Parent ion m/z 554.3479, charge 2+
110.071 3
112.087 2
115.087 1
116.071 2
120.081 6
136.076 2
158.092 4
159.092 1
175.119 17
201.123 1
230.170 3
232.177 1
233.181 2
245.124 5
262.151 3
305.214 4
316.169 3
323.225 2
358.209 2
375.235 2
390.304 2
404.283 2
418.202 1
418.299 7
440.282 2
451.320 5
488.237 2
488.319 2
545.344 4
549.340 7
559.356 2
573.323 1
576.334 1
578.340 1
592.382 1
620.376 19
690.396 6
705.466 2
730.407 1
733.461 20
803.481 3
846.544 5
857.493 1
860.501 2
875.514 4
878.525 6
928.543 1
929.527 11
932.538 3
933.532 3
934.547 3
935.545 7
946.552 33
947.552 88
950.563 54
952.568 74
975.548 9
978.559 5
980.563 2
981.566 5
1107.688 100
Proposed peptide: (tmtpro)-MLALISR (toss-up, 55%); (tmtpro)-LMALISR (toss-up, 40%)
These differ by one swap of neighbours.
Fragment assignments, assuming the first: 112.087 R-NH3 immonium | 158.092 y1-NH3 | 175.119 y1 | 245.124 y2-NH3 | 262.151 y2 | 305.214 intact tag | 358.209 y3-NH3 | 375.235 y3 | 488.319 y4 | 545.344 precursor-H2O²⁺ | 549.340 b2 | 559.356 y5 | 592.382 a3 | 620.376 b3 | 705.466 a4 | 733.461 b4 | 846.544 b5 | 1107.688 precursor

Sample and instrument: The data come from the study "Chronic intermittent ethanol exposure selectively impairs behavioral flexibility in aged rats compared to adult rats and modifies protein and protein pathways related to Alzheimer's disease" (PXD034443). The sample was prepared from Rattus norvegicus. Experimental condition: material: hippocampus; time: young adult (8 weeks old at start); tmt mix: ethanol gavage and water gavage rats; fraction: 4. The peptides result from digestion with trypsin. The spectra were recorded on Q Exactive HF.